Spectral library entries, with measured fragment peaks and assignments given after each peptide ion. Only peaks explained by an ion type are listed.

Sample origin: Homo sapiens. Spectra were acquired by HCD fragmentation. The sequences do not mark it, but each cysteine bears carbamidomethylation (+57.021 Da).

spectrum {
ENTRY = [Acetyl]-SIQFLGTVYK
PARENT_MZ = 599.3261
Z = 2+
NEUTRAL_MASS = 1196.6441
Ion m/z|height|annotation
101.071|12|Imm-Q
102.055|4|a1
120.080|18|Imm-F
129.102|15|y1-18
130.085|13|y1-17
136.075|13|Imm-Y
147.112|29|y1
173.127|7|internal-TV-28
201.122|4|internal-TV
215.138|5|a2
225.122|80|b2-18
242.149|42|internal-IQ
243.133|29|b2
272.159|4|internal-LGT
276.131|4|internal-QF
292.162|7|y2-18
310.174|48|y2
353.179|7|b3-18
371.190|48|b3
389.216|7|internal-IQF
409.243|18|y3
469.257|35|y8-18^2
510.287|12|y4
518.255|30|b4
549.300|4|y5-18
567.310|63|y5
680.392|59|y6
827.461|100|y7
938.495|29|y8-17
955.517|26|y8
}
Estimated confidence: high

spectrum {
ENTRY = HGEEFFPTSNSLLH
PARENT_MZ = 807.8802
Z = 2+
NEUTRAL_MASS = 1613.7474
Ion m/z|height|annotation
110.071|55|Imm-H
156.077|100|y1
195.087|37|b2
251.150|5|y2-18
269.160|27|y2
306.120|15|b3-18
324.129|12|b3
453.173|16|b4
469.275|5|y4
600.237|22|b5
608.257|8|b11-18^2
617.260|9|b11^2
617.762|12|b11^2 iso1
719.312|12|a6
729.299|5|b6-18
747.305|51|b6
798.869|8|precursor-18^2
799.375|12|precursor-18^2 iso1
850.438|6|y8-18
868.450|42|y8
1015.518|12|y9
1162.585|7|y10
1233.509|6|b11
1318.606|5|a12
1328.584|7|b12-18
1346.592|14|b12
1459.694|25|b13
1477.691|10|y13
}
Estimated confidence: high